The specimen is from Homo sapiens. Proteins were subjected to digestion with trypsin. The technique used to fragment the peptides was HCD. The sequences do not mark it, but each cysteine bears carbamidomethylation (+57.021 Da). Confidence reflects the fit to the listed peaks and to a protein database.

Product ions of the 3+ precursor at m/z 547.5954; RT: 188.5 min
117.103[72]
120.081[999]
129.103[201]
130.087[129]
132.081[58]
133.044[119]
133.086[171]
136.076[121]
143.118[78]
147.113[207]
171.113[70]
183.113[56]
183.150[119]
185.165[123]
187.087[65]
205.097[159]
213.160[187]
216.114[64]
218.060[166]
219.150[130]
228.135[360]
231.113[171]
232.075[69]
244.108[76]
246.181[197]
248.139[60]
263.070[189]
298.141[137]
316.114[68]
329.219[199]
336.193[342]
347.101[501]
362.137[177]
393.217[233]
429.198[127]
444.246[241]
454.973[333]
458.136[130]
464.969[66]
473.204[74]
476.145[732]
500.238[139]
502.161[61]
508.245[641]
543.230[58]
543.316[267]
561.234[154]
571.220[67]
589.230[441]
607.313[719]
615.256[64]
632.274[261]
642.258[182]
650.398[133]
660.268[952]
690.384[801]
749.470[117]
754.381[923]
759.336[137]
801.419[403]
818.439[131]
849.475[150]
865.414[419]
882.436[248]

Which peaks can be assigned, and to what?
ion	m/z
y1 +K	147.113
y2 +V	246.181
y3 +M[Oxidation]	393.217
y4 +D	508.245
y5 +V	607.313
y6 +F	754.381
y7 +Q	882.436
b2 +CG	218.060
b3 +E	347.101
b4 +E	476.145
b5 +I	589.230
b6 +A	660.268
b7 +V	759.336
y1-H2O	129.103
y1-NH3	130.087
y3-CH4SO	329.219
y4-CH4SO	444.246
y5-CH4SO	543.316
y6-CH4SO	690.384
y7-CH4SO	818.439
y7-NH3	865.414
b4-H2O	458.136
b5-H2O	571.220
b6-H2O	642.258
a1	133.044
a5	561.234
a6	632.274
internal AV-CO	143.118
internal AV	171.113
internal VQ	228.135
internal DM[Oxidation]	263.070
internal GEE	316.114
internal VDM[Oxidation]	362.137
internal GEEI	429.198
imm. F	120.081

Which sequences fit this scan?
CGEEIAVQFVDM[Oxidation]VK 0.99

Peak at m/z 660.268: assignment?
m/z 660.268 represents b6, namely the first 6 residues (CGEEIA), charge 1+.

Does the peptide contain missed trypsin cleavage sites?
It has none.

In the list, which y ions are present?
y1, y2, y3, y4, y5, y6 and y7.